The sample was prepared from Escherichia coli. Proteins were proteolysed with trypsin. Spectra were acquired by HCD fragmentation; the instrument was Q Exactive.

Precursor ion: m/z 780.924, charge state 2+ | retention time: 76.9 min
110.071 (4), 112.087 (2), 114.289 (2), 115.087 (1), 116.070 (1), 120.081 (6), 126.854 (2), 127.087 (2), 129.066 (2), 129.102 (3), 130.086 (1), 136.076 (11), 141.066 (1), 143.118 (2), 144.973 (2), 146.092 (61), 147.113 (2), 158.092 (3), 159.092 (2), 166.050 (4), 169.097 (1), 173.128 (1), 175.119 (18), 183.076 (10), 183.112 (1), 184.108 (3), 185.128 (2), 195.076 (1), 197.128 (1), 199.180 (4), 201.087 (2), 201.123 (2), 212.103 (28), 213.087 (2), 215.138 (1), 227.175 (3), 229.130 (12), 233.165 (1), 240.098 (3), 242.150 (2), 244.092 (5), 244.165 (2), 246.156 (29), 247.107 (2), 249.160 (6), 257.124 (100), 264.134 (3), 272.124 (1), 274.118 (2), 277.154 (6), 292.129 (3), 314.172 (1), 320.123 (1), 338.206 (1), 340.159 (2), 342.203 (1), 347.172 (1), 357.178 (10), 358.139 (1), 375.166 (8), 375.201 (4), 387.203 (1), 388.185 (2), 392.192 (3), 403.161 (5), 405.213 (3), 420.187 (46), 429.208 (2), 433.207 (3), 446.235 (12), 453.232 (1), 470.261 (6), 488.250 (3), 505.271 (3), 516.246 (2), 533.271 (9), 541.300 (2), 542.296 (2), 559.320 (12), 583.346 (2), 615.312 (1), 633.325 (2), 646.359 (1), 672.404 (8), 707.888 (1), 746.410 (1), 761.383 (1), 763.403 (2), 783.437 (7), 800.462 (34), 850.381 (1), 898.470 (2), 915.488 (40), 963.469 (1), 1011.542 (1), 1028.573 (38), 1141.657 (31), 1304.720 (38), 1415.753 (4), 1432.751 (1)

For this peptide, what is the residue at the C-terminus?
R, that is, arginine.

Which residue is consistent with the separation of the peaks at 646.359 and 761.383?
The gap amounts to 115.024; the matching residue is aspartate (D) at residue mass 115.027.

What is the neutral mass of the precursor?
1559.833 Da, from (m/z − 1.00728) × 2.

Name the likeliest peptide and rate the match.
(+57.02)-AQYLIDQLLAEAR
Est. probability: 85%

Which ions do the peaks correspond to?
b2 = 257.124; b3 = 420.187; y8 = 915.488; y9 = 1028.573; y11 = 1304.720; y7 = 800.462; y10 = 1141.657; y2 = 246.156; y1 = 175.119; y4 = 446.235; a2 = 229.130; y5 = 559.320; Imm-Y = 136.076; int(AE-H2O) = 183.076; int(IDQ) = 357.178; b4 = 533.271; y6 = 672.404; y7-NH3 = 783.437; int(YL-CO) = 249.160; int(YL) = 277.154; int(LIDQ) = 470.261; b3-NH3 = 403.161; int(DQ) = 244.092; int(LI-CO) = 199.180; y3 = 375.201; y12-NH3 = 1415.753; y1-NH3 = 158.092; b2-NH3 = 240.098; int(LI) = 227.175; int(QY-CO) = 264.134; int(QY) = 292.129; int(QYL) = 405.213; a3 = 392.192; b4-NH3 = 516.246; y4-NH3 = 429.208; b1 = 129.066; int(AE) = 201.087; y5-NH3 = 542.296; y8-NH3 = 898.470; int(LA) = 185.128; int(QL) = 242.150; Imm-R-NH3 = 112.087; b5 = 646.359; int(LID) = 342.203; y12-H2O(2+) = 707.888; b6 = 761.383; y9-NH3 = 1011.542; int(AEA) = 272.124; int(LAE) = 314.172

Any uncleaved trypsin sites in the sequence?
Missed cleavages: none.

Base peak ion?
m/z 257.124 is assigned as b2, that is, the first 2 residues (AQ), charge 1+.

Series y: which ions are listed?
y1, y2, y3, y4, y5, y6, y7, y8, y9, y10 and y11.

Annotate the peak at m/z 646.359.
m/z 646.359 is assigned as b5, that is, the first 5 residues (AQYLI), charge 1+.